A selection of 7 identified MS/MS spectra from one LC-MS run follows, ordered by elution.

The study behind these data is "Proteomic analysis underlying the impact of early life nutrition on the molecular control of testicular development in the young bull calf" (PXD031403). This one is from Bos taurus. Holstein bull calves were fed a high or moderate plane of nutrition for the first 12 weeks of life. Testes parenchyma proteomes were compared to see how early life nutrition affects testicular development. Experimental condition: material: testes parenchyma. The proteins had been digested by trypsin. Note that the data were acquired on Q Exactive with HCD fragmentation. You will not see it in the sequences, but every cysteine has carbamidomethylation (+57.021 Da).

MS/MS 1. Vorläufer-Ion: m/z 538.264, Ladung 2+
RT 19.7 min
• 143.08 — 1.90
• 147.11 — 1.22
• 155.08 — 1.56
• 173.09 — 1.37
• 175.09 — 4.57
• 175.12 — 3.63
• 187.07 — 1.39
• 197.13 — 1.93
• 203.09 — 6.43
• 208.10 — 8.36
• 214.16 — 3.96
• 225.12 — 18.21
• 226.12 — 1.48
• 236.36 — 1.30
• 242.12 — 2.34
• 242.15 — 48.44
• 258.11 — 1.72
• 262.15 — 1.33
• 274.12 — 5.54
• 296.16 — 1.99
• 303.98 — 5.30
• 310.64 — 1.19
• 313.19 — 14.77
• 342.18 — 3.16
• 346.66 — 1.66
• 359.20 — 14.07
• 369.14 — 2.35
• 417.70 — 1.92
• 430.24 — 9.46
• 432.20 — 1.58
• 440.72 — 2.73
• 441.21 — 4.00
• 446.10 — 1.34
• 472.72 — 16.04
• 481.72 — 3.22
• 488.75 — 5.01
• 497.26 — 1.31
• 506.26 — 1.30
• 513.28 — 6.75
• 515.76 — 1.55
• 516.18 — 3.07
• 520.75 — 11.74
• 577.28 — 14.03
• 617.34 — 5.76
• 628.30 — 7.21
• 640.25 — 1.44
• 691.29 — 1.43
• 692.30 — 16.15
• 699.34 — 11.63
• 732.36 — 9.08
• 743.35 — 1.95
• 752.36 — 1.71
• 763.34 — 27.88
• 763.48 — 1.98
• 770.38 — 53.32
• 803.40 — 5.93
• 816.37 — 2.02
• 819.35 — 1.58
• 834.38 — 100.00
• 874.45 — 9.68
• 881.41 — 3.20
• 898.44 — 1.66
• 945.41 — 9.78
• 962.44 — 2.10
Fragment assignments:
175.12,y1 +R
262.15,y2 +S
359.20,y3 +P
430.24,y4 +A
577.28,y5 +M[Oxidation]
692.30,y6 +D
346.66,y6²⁺
763.34,y7 +A
834.38,y8 +A
962.44,y9 +Q
481.72,y9²⁺
242.15,b2 +LQ
313.19,b3 +A
342.18,y3-NH3
513.28,y5-CH4SO
628.30,y6-CH4SO
699.34,y7-CH4SO
770.38,y8-CH4SO
816.37,y8-H2O
898.44,y9-CH4SO
945.41,y9-NH3
472.72,y9-H2O²⁺
225.12,b2-NH3
296.16,b3-NH3
214.16,a2
143.08,int(AA)
187.07,int(AD)
258.11,int(AAD)
What it could be:
* LQAADM[Oxidation]APSR (99%)

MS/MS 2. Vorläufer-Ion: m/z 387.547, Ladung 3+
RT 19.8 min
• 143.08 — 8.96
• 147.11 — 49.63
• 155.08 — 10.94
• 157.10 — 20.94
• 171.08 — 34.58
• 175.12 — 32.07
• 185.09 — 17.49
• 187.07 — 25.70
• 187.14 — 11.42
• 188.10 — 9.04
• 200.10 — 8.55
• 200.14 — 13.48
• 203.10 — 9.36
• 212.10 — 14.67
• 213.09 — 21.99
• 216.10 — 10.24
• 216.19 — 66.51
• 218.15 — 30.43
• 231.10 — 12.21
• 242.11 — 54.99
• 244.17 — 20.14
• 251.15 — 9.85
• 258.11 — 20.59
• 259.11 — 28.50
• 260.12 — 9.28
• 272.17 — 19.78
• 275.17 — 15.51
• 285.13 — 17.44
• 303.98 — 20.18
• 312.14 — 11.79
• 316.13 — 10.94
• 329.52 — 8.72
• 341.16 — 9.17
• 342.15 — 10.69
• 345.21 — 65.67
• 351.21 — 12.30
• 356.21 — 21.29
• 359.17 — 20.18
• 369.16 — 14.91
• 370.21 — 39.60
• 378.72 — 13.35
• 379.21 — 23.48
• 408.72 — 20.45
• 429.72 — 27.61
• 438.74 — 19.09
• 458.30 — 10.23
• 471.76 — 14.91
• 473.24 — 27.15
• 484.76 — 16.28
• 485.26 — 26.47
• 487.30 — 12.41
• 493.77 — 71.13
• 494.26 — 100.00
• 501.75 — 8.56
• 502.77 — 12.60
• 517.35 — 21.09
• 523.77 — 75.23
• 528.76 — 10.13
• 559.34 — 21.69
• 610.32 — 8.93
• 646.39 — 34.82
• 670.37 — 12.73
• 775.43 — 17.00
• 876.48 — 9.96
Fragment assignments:
147.11,y1 +K
517.35,y4 +TLR
646.39,y5 +E
775.43,y6 +E
876.48,y7 +T
438.74,y7²⁺
502.77,y8²⁺ +Q
157.10,b2 +GV
200.14,y3-NH3²⁺
379.21,y6-H2O²⁺
493.77,y8-H2O²⁺
494.26,y8-NH3²⁺
What it could be:
* GVQTEETLRK (99%)

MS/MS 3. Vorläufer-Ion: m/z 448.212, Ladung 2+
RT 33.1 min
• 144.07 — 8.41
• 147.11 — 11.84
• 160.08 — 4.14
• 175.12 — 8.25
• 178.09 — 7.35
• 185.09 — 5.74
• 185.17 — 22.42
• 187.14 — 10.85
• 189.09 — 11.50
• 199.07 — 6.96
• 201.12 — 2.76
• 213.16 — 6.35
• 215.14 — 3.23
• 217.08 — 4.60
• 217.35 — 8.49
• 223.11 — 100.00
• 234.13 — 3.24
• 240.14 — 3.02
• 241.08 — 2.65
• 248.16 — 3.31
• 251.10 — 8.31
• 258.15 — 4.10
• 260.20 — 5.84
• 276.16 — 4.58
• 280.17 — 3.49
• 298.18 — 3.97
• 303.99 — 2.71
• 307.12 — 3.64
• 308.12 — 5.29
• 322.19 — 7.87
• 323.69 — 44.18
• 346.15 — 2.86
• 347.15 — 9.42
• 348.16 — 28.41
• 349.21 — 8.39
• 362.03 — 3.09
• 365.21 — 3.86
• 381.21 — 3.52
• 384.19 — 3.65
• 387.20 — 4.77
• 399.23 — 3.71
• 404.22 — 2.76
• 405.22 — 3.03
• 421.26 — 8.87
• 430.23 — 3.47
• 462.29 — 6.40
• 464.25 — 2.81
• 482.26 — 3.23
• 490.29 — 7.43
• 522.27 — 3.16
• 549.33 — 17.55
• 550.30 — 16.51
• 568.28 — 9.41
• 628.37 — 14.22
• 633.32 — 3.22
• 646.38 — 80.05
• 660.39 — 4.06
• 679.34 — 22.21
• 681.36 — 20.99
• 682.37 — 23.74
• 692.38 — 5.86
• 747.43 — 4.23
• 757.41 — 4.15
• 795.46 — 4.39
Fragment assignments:
175.12,y1 +R
322.19,y2 +F
421.26,y3 +V
550.30,y4 +E
679.34,y5 +E
217.08,b2 +DT
199.07,b2-H2O
189.09,a2
What it could be:
* DTEEVFR (90%)
Further peaks fit a co-eluting peptide: SYPSLTTK (2+, m/z 448.74): y1 147.11, y2 248.16, b2 251.10, b3 348.16, y3 349.21, y4 462.29, y5 549.33, y6 646.38

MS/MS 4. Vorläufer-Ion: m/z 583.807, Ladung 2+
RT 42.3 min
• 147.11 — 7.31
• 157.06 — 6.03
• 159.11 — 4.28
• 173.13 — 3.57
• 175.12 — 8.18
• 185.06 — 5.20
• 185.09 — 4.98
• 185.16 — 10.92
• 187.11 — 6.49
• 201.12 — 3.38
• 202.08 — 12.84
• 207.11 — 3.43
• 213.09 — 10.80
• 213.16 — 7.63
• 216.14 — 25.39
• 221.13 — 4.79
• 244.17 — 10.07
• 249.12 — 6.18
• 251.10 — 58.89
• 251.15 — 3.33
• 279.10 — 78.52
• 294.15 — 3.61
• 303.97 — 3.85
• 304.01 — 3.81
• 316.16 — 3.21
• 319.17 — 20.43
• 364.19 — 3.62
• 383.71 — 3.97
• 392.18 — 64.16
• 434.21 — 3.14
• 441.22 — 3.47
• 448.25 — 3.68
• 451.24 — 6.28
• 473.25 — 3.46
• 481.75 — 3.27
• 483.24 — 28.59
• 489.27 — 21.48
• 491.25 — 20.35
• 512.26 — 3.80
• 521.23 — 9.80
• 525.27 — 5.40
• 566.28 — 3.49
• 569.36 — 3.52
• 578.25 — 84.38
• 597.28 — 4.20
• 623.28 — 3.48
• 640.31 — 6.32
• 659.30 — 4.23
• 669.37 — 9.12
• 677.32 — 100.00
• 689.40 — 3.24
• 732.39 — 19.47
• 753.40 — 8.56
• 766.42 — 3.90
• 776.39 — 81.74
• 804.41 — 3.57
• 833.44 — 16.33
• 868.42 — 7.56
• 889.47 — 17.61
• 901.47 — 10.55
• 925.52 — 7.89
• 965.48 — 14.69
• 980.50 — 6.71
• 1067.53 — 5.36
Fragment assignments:
147.11,y1 +K
489.27,y5
732.39,y8 +GSV
833.44,y9 +T
980.50,y10 +F
187.11,b2 +VS
481.75,y10-H2O²⁺
525.27,y11-H2O²⁺
316.16,b3-H2O
159.11,a2
What it could be:
* VSFTGSVPTGSK (90%)
Further peaks fit a co-eluting peptide: DYIVVGSDSGR (2+, m/z 584.29): y1 175.12, b2 279.10, y3 319.17, b3 392.18, b4 491.25, y5 521.23, y6 578.25, y7 677.32, y8 776.39, y9 889.47

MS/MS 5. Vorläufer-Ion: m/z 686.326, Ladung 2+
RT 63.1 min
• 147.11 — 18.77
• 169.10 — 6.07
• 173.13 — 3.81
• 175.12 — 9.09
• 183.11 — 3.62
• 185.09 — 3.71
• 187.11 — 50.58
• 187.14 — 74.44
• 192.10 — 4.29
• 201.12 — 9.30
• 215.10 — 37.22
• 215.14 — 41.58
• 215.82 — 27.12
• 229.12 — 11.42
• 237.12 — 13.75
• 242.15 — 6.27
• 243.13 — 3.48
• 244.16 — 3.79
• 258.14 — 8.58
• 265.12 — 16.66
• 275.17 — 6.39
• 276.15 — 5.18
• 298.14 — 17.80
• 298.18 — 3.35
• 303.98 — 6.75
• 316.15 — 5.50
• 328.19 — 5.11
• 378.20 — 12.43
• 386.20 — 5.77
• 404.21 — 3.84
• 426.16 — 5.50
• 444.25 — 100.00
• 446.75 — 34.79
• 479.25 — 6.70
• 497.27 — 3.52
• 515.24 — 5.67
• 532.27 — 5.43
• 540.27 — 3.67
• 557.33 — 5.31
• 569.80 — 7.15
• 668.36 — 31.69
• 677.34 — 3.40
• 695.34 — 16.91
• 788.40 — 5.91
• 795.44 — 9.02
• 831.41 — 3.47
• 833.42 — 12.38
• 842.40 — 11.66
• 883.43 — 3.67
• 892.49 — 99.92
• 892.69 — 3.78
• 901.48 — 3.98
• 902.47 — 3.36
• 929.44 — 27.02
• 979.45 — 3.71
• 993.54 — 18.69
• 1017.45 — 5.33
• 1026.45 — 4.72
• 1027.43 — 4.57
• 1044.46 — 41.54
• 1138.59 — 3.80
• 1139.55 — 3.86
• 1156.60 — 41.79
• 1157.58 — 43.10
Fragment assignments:
147.11,y1 +K
275.17,y2 +Q
404.21,y3 +E
532.27,y4 +Q
695.34,y5 +Y
842.40,y6 +F
929.44,y7 +S
1044.46,y8 +D
215.10,b2 +DV
328.19,b3 +I
258.14,y2-NH3
386.20,y3-H2O
515.24,y4-NH3
1026.45,y8-H2O
1027.43,y8-NH3
1139.55,y9-H2O
187.11,a2
298.14,int(IDS-H2O)
316.15,int(IDS)
What it could be:
* DVIDSFYQEQK (99%)
Further peaks fit a co-eluting peptide: TIYTPGSTVLYR (2+, m/z 685.87): y1 175.12, b2 215.14, b3 378.20, b4 479.25, y7 795.44, y8 892.49, y9 993.54, y10 1156.60

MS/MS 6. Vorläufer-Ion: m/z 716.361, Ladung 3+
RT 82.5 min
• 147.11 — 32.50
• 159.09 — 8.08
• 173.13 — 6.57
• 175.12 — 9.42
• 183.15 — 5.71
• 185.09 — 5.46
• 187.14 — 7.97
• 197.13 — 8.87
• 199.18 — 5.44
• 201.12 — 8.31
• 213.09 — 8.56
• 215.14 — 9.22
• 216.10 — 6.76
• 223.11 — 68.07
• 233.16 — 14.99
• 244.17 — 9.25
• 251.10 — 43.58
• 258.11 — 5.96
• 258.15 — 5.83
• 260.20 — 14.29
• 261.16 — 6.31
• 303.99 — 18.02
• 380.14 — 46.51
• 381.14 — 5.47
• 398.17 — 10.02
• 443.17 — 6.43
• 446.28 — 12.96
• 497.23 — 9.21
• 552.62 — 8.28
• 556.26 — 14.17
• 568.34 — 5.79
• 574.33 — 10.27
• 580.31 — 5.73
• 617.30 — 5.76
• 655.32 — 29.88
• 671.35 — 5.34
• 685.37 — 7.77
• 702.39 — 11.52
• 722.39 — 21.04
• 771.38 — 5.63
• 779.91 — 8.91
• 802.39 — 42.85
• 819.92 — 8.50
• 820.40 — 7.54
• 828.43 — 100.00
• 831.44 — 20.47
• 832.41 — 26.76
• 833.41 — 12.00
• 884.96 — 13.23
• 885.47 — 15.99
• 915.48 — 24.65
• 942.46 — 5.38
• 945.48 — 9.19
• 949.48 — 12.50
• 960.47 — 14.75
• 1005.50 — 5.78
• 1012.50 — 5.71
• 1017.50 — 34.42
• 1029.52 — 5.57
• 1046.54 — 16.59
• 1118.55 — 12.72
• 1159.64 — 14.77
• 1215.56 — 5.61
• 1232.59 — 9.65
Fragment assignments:
147.11,y1 +K
260.20,y2 +I
446.28,y3 +W
574.33,y4 +Q
702.39,y5 +Q
831.44,y6 +E
960.47,y7 +E
1017.50,y8 +G
1118.55,y9 +T
1232.59,y10 +N
443.17,b4
556.26,b5 +L
655.32,b6 +V
802.39,b7 +F
915.48,b8 +I
1029.52,b9 +N
685.37,y5-NH3
942.46,y7-H2O
1215.56,y10-NH3
213.09,b4-H2O²⁺
1012.50,b9-NH3
159.09,imm W
What it could be:
* MSSHLVFINTGEEQQWIK (99%)

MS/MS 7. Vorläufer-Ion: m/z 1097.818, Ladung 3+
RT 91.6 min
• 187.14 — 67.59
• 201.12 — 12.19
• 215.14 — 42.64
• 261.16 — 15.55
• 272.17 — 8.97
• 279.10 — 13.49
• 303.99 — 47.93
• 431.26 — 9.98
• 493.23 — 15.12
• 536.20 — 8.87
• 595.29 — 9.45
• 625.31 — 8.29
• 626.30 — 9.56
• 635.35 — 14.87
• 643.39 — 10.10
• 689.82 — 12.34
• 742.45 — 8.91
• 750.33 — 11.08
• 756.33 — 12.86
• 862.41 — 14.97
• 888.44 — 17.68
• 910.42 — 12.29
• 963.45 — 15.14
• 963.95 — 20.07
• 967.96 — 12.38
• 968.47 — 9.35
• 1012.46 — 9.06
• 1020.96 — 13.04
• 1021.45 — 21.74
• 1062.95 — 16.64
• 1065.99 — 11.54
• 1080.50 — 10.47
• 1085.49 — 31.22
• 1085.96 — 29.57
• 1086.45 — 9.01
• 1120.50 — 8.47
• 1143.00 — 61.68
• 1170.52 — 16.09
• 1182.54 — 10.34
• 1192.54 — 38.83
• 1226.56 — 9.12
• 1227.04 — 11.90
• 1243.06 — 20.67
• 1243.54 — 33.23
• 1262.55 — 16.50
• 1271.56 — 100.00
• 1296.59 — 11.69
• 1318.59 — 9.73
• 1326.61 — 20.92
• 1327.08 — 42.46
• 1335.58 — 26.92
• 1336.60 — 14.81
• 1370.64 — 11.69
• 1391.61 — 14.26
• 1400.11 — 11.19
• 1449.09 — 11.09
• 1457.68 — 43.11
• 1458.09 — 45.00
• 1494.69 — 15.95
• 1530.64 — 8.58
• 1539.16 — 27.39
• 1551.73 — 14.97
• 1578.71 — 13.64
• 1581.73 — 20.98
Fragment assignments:
595.29,y4
910.42,y6 +WE
1296.59,y9 +DRD
756.33,y11²⁺ +SQ
862.41,y13²⁺ +VL
963.45,y15²⁺ +SD
1020.96,y16²⁺ +D
1085.49,y17²⁺ +E
1143.00,y18²⁺ +D
1192.54,y19²⁺ +V
1243.06,y20²⁺ +T
1271.56,y21²⁺ +G
1335.58,y22²⁺ +Q
1400.11,y23²⁺ +E
1539.16,y25²⁺ +YD
215.14,b2 +TL
493.23,b4 +YD
750.33,b6 +EQ
1012.46,y16-NH3²⁺
1262.55,y21-H2O²⁺
1327.08,y22-NH3²⁺
1391.61,y23-NH3²⁺
1449.09,y24-NH3²⁺
1530.64,y25-NH3²⁺
187.14,a2
201.12,int(TV)
279.10,int(YD)
536.20,int(YDEQ)
963.95,y15²⁺ isotope
1021.45,y16²⁺ isotope
What it could be:
* TLYDEQGTVDEDSDVLSQDRDWEAYWR (99%)